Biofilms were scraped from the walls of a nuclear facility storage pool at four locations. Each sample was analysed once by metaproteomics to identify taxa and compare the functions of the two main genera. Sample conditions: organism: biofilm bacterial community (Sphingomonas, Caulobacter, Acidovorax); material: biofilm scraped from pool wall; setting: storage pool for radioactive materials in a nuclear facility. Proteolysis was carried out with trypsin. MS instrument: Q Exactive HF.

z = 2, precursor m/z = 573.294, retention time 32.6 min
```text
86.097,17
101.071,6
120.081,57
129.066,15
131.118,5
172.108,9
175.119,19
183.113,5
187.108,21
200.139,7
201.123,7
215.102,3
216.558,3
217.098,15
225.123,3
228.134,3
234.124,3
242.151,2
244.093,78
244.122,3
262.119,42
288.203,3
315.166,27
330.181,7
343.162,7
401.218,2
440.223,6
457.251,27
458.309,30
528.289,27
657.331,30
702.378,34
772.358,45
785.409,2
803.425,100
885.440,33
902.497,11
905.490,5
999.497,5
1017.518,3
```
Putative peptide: AGDVTEDGLIR (prob. 0.99)
PTMs: none; Monoisotopic mass: 1144.5724 Da; Bond coverage: 7 of 10; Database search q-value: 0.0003; Precursor neutral mass: 1144.573 Da; Order taken from the database: A1-G2, E6-D7, G8-L9
Explained peaks: 86.097 [L/I immonium] | 101.071 [a2] | 129.066 [b2] | 175.119 [y1] | 183.113 [int(VT-18)] | 187.108 [int(DV-28)] | 201.123 [int(VT)] | 215.102 [int(DV)] | 244.093 [b3] | 288.203 [y2] | 315.166 [a4] | 343.162 [b4] | 458.309 [y4] | 702.378 [y6] | 785.409 [y7-18] | 803.425 [y7] | 902.497 [y8] | 1017.518 [y9]
Probable co-eluting peptide: FNLDEAPNAR, charge 2, m/z 573.78; its peaks: 262.119 [b2] | 457.251 [y4] | 528.289 [y5] | 657.331 [y6] | 772.358 [y7] | 885.440 [y8]